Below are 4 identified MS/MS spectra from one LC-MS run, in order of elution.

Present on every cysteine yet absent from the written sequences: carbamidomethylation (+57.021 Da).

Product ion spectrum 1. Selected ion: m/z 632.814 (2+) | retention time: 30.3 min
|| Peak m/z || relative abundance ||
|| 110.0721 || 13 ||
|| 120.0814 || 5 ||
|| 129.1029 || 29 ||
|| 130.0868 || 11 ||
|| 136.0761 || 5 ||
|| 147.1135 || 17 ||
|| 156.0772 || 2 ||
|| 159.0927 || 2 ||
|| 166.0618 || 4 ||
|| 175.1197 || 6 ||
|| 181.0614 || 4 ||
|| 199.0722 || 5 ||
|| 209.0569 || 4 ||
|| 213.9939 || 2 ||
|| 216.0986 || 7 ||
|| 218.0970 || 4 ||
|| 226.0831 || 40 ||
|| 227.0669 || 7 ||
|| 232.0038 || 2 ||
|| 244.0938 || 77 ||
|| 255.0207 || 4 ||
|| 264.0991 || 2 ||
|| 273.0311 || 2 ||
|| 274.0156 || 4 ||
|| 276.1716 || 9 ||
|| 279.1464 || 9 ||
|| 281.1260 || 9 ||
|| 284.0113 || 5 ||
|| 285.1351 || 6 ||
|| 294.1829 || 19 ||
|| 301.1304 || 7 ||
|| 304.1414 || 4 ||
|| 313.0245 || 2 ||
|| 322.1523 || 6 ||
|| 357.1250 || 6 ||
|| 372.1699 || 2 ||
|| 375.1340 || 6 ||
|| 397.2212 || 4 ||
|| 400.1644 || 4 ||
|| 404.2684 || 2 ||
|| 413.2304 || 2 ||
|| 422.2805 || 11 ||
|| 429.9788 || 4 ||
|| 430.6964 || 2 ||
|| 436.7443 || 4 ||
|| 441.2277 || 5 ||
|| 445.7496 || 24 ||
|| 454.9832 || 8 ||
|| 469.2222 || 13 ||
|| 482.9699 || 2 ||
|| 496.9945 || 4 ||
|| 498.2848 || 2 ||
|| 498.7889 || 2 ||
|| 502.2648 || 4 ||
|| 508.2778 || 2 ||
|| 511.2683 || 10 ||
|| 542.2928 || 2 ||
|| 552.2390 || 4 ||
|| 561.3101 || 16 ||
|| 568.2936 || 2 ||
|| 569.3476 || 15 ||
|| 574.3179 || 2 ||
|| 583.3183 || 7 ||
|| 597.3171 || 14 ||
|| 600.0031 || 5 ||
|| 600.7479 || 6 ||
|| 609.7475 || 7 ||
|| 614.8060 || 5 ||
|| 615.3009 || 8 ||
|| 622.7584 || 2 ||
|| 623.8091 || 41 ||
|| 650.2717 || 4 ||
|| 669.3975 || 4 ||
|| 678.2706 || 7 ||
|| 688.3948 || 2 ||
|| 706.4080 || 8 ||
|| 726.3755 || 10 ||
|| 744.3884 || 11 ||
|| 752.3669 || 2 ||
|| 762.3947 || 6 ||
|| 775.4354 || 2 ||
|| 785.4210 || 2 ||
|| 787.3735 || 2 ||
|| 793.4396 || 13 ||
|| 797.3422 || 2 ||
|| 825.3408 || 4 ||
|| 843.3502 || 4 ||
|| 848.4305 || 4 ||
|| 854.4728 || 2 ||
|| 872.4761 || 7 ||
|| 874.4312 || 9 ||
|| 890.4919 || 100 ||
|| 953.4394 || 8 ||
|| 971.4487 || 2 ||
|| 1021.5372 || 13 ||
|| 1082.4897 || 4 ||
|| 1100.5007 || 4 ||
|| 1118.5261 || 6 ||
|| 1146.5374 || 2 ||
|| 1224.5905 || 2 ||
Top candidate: ENMPSHFKFK [very strong]
Assignments: {"147.1135": "y1 +K", "294.1829": "y2 +F", "422.2805": "y3 +K", "569.3476": "y4 +F", "706.4080": "y5 +H", "793.4396": "y6 +S", "397.2212": "y6++", "890.4919": "y7 +P", "445.7496": "y7++", "1021.5372": "y8 +M", "511.2683": "y8++", "568.2936": "y9++ +N", "244.0938": "b2 +EN", "375.1340": "b3 +M", "843.3502": "b7", "971.4487": "b8 +K", "129.1029": "y1-H2O", "130.0868": "y1-NH3", "276.1716": "y2-H2O", "404.2684": "y3-H2O", "775.4354": "y6-H2O", "872.4761": "y7-H2O", "436.7443": "y7-H2O++", "502.2648": "y8-H2O++", "226.0831": "b2-H2O", "227.0669": "b2-NH3", "357.1250": "b3-H2O", "678.2706": "b6-H2O", "825.3408": "b7-H2O", "953.4394": "b8-H2O", "1100.5007": "b9-H2O", "216.0986": "a2", "623.8091": "parent-H2O++", "285.1351": "HF internal", "304.1414": "PSH-H2O internal", "322.1523": "PSH internal", "372.1699": "SHF internal", "413.2304": "HFK internal", "469.2222": "PSHF internal", "597.3171": "PSHFK internal", "744.3884": "PSHFKF internal", "110.0721": "imm H", "120.0814": "imm F"}

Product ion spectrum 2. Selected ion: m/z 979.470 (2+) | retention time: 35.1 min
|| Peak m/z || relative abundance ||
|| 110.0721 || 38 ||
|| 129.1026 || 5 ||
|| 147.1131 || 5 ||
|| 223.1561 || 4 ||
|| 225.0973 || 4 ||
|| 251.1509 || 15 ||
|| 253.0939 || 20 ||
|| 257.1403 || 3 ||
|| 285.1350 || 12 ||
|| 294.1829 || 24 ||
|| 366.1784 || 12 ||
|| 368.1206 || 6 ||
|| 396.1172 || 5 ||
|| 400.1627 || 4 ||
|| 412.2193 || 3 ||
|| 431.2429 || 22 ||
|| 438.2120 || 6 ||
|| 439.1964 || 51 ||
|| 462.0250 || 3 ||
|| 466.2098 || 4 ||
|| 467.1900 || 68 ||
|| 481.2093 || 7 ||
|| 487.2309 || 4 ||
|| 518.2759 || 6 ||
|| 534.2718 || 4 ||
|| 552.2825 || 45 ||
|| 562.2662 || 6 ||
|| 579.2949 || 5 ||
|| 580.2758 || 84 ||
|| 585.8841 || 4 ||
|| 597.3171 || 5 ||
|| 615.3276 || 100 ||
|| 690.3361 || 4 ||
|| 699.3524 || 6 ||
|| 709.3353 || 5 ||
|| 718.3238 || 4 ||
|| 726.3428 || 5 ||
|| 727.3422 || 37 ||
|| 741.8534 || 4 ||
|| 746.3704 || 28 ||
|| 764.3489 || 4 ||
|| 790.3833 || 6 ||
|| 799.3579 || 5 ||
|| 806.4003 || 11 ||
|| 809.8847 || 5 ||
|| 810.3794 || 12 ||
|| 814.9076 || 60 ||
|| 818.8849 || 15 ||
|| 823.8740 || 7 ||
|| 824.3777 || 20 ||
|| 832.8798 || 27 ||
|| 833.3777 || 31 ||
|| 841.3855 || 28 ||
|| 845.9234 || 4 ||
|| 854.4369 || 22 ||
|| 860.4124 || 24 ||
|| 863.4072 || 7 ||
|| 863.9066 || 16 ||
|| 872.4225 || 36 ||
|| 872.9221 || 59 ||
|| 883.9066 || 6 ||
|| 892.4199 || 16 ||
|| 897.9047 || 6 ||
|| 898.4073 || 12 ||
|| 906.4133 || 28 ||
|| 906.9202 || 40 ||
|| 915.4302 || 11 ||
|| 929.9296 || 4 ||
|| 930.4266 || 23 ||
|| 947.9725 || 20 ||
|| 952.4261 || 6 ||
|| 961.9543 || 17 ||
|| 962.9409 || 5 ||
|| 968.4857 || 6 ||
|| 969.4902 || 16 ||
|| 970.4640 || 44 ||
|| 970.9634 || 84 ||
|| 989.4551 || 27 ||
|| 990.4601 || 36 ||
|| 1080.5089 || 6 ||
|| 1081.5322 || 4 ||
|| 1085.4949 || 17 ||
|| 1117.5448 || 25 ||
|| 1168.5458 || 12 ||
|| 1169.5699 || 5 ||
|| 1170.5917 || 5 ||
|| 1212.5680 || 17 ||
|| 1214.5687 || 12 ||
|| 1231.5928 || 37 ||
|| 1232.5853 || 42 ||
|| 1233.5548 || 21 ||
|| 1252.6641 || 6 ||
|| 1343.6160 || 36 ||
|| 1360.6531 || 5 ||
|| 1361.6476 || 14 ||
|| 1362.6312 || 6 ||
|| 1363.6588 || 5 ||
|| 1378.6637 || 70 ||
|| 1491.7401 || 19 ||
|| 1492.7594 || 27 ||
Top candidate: VDN(deam)HLFNKENMPSHFK [very strong]
Assignments: {"147.1131": "y1 +K", "294.1829": "y2 +F", "431.2429": "y3 +H", "518.2759": "y4 +S", "615.3276": "y5 +P", "746.3704": "y6 +M", "860.4124": "y7 +N", "989.4551": "y8 +E", "1117.5448": "y9 +K", "1231.5928": "y10 +N", "1378.6637": "y11 +F", "1491.7401": "y12 +L", "814.9076": "y13++ +H", "872.4225": "y14++ +N(deam)", "929.9296": "y15++ +D", "467.1900": "b4", "580.2758": "b5 +L", "727.3422": "b6 +F", "841.3855": "b7 +N", "969.4902": "b8 +K", "1212.5680": "b10 +EN", "1343.6160": "b11 +M", "764.3489": "b13++ +PS", "832.8798": "b14++ +H", "906.4133": "b15++ +F", "129.1026": "y1-H2O", "597.3171": "y5-H2O", "1214.5687": "y10-NH3", "1360.6531": "y11-H2O", "1361.6476": "y11-NH3", "806.4003": "y13-NH3++", "863.4072": "y14-H2O++", "863.9066": "y14-NH3++", "562.2662": "b5-H2O", "709.3353": "b6-H2O", "1080.5089": "b9-H2O", "823.8740": "b14-H2O++", "824.3777": "b14-NH3++", "897.9047": "b15-NH3++", "439.1964": "a4", "552.2825": "a5", "699.3524": "a6", "970.4640": "parent-H2O++", "970.9634": "parent-NH3++", "223.1561": "HL-CO internal", "225.0973": "SH internal", "251.1509": "HL internal", "253.0939": "N(deam)H internal", "257.1403": "HF-CO internal", "285.1350": "HF internal", "366.1784": "N(deam)HL internal", "368.1206": "DN(deam)H internal", "481.2093": "DN(deam)HL internal", "110.0721": "imm H", "833.3777": "b14++ isotope", "872.9221": "y14++ isotope", "898.4073": "b15-NH3++ isotope", "906.9202": "b15++ isotope", "1232.5853": "y10 isotope"}

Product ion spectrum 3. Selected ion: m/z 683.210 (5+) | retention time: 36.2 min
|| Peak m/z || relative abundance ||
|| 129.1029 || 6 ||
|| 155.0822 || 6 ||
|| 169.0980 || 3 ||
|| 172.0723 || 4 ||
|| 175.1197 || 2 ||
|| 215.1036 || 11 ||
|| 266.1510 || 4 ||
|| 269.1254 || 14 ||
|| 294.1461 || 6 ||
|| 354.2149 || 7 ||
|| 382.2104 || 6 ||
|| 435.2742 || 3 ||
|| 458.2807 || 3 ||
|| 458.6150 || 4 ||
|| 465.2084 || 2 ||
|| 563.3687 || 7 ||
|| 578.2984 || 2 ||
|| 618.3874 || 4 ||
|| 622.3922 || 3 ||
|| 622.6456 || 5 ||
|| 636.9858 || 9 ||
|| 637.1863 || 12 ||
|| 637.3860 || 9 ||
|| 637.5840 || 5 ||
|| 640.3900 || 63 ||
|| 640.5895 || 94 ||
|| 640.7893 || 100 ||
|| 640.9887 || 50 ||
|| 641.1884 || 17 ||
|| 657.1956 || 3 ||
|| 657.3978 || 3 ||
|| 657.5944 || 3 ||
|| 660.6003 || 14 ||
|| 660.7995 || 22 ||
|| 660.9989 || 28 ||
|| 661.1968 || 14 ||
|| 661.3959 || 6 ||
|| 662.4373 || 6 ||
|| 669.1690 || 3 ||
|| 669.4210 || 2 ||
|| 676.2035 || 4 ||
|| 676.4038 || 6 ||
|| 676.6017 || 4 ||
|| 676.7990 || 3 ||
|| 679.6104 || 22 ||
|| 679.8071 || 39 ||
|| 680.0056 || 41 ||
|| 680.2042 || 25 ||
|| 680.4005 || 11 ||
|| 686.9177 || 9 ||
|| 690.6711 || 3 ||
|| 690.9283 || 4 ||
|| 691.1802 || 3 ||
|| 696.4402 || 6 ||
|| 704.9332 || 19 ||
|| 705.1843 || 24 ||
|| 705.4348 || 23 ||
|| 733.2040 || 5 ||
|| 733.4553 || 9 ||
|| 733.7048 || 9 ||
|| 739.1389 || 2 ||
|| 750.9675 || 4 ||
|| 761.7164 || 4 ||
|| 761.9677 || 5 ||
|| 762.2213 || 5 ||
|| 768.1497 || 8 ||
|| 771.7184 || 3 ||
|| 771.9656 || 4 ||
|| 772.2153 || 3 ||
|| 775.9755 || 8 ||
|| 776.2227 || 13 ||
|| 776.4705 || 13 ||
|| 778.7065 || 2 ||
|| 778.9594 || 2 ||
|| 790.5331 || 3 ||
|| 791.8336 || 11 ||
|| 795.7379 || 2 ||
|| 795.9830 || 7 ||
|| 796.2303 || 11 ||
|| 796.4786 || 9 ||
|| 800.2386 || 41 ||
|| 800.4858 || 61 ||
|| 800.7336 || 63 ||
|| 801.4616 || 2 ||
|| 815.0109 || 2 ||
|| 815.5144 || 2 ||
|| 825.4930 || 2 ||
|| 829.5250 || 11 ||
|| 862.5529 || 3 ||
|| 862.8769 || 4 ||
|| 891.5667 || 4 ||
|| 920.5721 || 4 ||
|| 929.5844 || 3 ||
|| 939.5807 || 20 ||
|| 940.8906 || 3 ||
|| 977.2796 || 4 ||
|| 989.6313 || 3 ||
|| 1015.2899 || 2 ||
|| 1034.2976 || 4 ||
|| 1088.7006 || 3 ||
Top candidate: (ac)-ATPGNLGSSVLASKTKTKKKHFVAQKVKLFR [very strong]
Assignments: {"175.1197": "y1 +R", "435.2742": "y3 +LF", "563.3687": "y4 +K", "662.4373": "y5 +V", "790.5331": "y6 +K", "989.6313": "y8 +AQ", "1088.7006": "y9 +V", "618.3874": "y10++ +F", "686.9177": "y11++ +H", "458.2807": "y11+++", "750.9675": "y12++ +K", "815.0109": "y13++ +K", "929.5844": "y15++ +TK", "696.4402": "y17+++ +TK", "739.1389": "y18+++ +K", "768.1497": "y19+++ +S", "791.8336": "y20+++ +A", "829.5250": "y21+++ +L", "862.5529": "y22+++ +V", "920.5721": "y24+++ +SS", "939.5807": "y25+++ +G", "977.2796": "y26+++ +L", "1015.2899": "y27+++ +N", "1034.2976": "y28+++ +G", "640.3900": "y29^5 +P", "660.6003": "y30^5 +T", "215.1036": "b2 +(ac)-AT", "294.1461": "b3-H2O", "465.2084": "b5-H2O", "578.2984": "b6-H2O", "679.6104": "parent-H2O^5", "679.8071": "parent-NH3^5", "458.6150": "y11+++ isotope", "640.5895": "y29^5 isotope", "640.7893": "y29^5 2nd isotope", "640.9887": "y29^5 3rd isotope", "660.7995": "y30^5 isotope", "660.9989": "y30^5 2nd isotope", "661.1968": "y30^5 3rd isotope", "680.0056": "parent-NH3^5 isotope", "680.2042": "parent-NH3^5 2nd isotope", "680.4005": "parent-NH3^5 3rd isotope", "815.5144": "y13++ isotope"}

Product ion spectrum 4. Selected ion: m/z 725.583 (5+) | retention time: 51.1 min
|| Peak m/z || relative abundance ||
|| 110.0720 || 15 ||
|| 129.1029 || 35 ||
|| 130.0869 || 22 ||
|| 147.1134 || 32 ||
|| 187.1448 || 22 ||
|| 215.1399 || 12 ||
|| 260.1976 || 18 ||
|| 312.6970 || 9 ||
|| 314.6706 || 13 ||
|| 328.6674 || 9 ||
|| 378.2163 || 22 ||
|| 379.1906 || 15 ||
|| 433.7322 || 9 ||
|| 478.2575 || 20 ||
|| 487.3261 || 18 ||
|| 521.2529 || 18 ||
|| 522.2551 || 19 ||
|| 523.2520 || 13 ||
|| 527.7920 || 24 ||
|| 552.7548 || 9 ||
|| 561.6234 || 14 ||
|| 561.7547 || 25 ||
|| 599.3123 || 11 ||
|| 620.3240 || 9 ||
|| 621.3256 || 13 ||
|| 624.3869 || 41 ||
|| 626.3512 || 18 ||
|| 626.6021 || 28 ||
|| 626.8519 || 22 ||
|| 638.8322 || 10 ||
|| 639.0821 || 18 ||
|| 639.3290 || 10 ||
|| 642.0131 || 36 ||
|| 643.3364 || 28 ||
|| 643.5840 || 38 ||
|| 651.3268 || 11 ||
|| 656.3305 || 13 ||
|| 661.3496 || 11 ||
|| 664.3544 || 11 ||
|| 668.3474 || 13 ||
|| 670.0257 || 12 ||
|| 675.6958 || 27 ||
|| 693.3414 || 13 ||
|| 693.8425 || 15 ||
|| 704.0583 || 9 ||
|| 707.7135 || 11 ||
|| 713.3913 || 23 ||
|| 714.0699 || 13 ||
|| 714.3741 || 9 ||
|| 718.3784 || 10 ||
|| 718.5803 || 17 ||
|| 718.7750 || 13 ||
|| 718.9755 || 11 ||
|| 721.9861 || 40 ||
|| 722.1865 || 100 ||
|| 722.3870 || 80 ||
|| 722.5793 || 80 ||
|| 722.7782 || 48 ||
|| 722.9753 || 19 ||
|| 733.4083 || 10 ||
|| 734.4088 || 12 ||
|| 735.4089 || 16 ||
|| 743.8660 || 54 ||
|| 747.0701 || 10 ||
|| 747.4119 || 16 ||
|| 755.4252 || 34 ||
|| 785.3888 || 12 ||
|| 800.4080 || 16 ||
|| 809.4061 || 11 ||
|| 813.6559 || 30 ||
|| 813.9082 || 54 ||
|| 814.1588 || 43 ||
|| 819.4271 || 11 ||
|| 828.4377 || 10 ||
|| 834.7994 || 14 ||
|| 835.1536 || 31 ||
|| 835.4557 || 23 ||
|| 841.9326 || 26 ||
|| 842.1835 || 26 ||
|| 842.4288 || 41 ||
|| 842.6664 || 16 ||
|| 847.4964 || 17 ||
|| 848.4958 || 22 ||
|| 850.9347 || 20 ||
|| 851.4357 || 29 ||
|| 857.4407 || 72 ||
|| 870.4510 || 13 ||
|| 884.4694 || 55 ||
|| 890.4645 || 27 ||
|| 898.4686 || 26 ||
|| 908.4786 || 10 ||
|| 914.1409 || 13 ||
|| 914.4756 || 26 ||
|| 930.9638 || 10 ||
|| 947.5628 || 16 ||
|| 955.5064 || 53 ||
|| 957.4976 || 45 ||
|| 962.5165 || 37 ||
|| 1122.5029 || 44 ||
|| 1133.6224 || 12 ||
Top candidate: SGARFHTSYDKRYIIKTITSEDVAEMHNILK [very strong]
Assignments: {"147.1134": "y1 +K", "260.1976": "y2 +L", "187.1448": "y3++ +I", "487.3261": "y4 +N", "624.3869": "y5 +H", "312.6970": "y5++", "755.4252": "y6 +M", "378.2163": "y6++", "884.4694": "y7 +E", "955.5064": "y8 +A", "478.2575": "y8++", "527.7920": "y9++ +V", "693.3414": "y12++ +SED", "743.8660": "y13++ +T", "800.4080": "y14++ +I", "850.9347": "y15++ +T", "834.7994": "y21+++", "656.3305": "b6", "328.6674": "b6++", "379.1906": "b7++ +T", "1122.5029": "b10 +SYD", "561.7547": "b10++", "785.3888": "b13++ +KRY", "841.9326": "b14++ +I", "561.6234": "b14+++", "898.4686": "b15++ +I", "599.3123": "b15+++", "962.5165": "b16++ +K", "642.0131": "b16+++", "675.6958": "b17+++ +T", "713.3913": "b18+++ +I", "747.0701": "b19+++ +T", "857.4407": "b22+++ +SED", "890.4645": "b23+++ +V", "914.1409": "b24+++ +A", "129.1029": "y1-H2O", "130.0869": "y1-NH3", "433.7322": "y7-H2O++", "721.9861": "parent-H2O^5", "215.1399": "TI internal", "110.0720": "imm H", "693.8425": "y12++ isotope", "722.1865": "parent-H2O^5 isotope", "722.3870": "parent-H2O^5 2nd isotope", "842.4288": "b14++ isotope", "851.4357": "y15++ isotope", "914.4756": "b24+++ isotope"}

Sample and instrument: The sample originates from Homo sapiens. The protease here was trypsin. For these spectra the fragmentation method was HCD.